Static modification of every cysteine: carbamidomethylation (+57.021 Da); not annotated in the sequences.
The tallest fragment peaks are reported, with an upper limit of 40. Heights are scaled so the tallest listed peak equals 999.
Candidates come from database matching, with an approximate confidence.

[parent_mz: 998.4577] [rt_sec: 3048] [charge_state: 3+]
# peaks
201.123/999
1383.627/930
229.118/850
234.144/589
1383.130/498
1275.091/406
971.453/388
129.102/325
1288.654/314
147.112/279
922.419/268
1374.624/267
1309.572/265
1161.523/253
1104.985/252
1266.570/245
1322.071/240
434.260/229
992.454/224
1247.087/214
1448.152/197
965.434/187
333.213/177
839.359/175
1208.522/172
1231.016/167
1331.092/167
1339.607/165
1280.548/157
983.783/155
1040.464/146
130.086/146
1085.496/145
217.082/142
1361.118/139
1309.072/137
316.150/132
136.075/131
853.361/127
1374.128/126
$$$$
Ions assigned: 147.112 -> y1; 234.144 -> y2; 333.213 -> y3; 434.260 -> y4; 1288.654 -> y12; 1104.985 -> y19++; 1161.523 -> y20++; 1275.091 -> y23++; 1339.607 -> y24++; 1383.130 -> y25++; 922.419 -> y25+++; 965.434 -> y26+++; 229.118 -> b2; 316.150 -> b3; 853.361 -> b15++; 1231.016 -> b22++; 1280.548 -> b23++; 1331.092 -> b24++; 129.102 -> y1-H2O; 130.086 -> y1-NH3; 1266.570 -> y23-NH3++; 1374.128 -> y25-H2O++; 1374.624 -> y25-NH3++; 1322.071 -> b24-H2O++; 201.123 -> a2; 992.454 -> parent-H2O+++; 217.082 -> internal ES; 1383.627 -> y25++ M+1
Sequences that fit:
1) VESEGGLIETWNSQHPELQCAGVTVSK, carrying a calcium ion in place of two protons (+37.947 Da) at an undetermined site | 40%
2) anything else | 60%

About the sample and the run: The study tests bulk oilseed protein isolates from rapeseed, cottonseed and soybean as cheap replacements for recombinant albumin in serum-free media for bovine muscle stem cells. The isolates were characterized by shotgun proteomics to relate their protein composition to their function in culture. Conditions of this sample: organism: Glycine max; material: soybean protein isolate; extract: alkaline extraction, acid precipitation, soluble at pH 7.2, ultrafiltration 3 kDa. Proteins were proteolysed with trypsin. Setup: Orbitrap Exploris 480, HCD.